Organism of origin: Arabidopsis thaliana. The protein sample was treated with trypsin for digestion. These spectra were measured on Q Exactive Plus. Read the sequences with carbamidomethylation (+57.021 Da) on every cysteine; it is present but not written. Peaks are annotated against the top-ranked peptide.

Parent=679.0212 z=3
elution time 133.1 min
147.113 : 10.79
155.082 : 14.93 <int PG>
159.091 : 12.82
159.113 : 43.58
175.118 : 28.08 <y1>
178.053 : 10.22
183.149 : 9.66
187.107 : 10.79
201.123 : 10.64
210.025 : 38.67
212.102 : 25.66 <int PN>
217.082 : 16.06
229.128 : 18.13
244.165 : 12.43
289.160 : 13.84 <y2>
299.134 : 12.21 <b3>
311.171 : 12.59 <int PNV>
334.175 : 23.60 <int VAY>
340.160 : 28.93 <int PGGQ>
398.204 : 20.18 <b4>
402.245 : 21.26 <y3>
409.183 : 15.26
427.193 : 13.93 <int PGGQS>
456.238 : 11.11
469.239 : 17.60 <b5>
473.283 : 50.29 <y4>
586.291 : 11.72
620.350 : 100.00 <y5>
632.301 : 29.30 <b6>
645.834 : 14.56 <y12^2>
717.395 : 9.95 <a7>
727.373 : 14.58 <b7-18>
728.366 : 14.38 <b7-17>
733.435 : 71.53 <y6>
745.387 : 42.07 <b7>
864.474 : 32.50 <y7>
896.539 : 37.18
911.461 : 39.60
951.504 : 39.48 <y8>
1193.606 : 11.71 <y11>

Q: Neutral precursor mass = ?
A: Using (m/z − 1.00728) × 3, the mass is 2034.042 Da.

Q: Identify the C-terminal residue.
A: The residue is arginine (R).

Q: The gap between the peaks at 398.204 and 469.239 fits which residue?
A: The distance between the peaks is 71.035, which fits the residue mass of alanine (A), 71.037.

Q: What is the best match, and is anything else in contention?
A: SPNVAYLPGGQSMLFALNR (secure, 99%)

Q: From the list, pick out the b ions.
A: b3, b4, b5, b6 and b7.